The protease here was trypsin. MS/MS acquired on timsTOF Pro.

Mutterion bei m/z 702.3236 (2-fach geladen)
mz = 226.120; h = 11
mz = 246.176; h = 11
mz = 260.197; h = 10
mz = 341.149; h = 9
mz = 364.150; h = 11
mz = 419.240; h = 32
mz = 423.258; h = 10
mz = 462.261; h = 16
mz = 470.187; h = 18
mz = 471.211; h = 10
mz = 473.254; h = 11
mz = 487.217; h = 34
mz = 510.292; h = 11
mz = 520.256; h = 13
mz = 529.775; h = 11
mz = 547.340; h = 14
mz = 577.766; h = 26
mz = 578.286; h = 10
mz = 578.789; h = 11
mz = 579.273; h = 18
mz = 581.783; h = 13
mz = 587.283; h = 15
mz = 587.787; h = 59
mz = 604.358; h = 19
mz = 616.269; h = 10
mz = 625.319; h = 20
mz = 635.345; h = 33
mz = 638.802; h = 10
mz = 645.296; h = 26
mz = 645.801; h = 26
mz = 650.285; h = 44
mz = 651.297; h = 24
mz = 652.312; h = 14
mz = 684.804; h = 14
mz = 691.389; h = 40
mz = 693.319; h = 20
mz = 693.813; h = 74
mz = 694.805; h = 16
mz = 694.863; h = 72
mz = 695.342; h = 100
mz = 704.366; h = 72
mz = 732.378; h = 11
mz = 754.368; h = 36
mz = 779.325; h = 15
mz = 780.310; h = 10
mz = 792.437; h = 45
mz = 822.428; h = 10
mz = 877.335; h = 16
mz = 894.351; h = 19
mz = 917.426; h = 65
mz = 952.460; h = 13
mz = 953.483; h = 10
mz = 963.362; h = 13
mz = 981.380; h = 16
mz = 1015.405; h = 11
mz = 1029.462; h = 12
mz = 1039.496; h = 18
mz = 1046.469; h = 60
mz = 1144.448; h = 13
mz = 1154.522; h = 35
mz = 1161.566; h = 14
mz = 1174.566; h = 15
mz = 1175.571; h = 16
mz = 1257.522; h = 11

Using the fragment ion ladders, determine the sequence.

A neutral mass of 1402.633 Da follows from the precursor at m/z 702.3236 with charge 2+.

y series | from C-terminus | start H2O + H+ (19.018):
y2 260.197: +241.179 = maybe K + L/I; order not shown
y3 423.258: +163.061 = Y
y4 510.292: +87.034 = S
y5 625.319: +115.027 = D
y6 754.368: +129.049 = E
y7 917.426: +163.058 = Y
y8 1046.469: +129.043 = E
y9 1174.566: +128.097 = K
Beyond the last y ion, up to the whole peptide (MH+): 229.07 = maybe D + N; order not shown

b series from the N-terminal end, starting value H+ (1.007):
b 487.217: +486.210 = a gap (residues unknown)
b 650.285: +163.068 = Y
b 779.325: +129.040 = E
b 894.351: +115.026 = D
b 981.380: +87.029 = S
b 1144.448: +163.068 = Y
b 1257.522: +113.074 = L/I
End of the b ladder to MH+ - H2O: 128.11 = K

Putting the steps together: (229.07 Da)KEYEDSYLK. This is not a full sequence. L stands for leucine or isoleucine, which have the same mass.

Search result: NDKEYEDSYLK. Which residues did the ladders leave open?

229.07 = ND (calculated 229.070)
The peptide's calculated mass is 1402.625 Da.

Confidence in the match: 99%
Ions assigned:
* 260.20 = y2
* 423.26 = y3
* 510.29 = y4
* 625.32 = y5
* 754.37 = y6
* 917.43 = y7
* 1046.47 = y8
* 1174.57 = y9
* 587.79 = y9²⁺
* 645.30 = y10²⁺
* 487.22 = b4
* 650.29 = b5
* 779.33 = b6
* 894.35 = b7
* 981.38 = b8
* 1144.45 = b9
* 1257.52 = b10
* 578.79 = y9-H2O²⁺
* 579.27 = y9-NH3²⁺
* 341.15 = b3-NH3
* 470.19 = b4-NH3
* 877.34 = b7-NH3
* 963.36 = b8-H2O
* 693.32 = p-H2O²⁺
* 693.81 = p-NH3²⁺
* 645.80 = y10²⁺ iso1
* 1175.57 = y9 iso1
Probably co-isolated: TFDSC(+57.02)TSGKPFR, charge 2, m/z 701.83; its peaks: b3 364.15, y3 419.24, y4 547.34, y5 604.36, y6 691.39, y7 792.44, y9 1039.50, y10 1154.52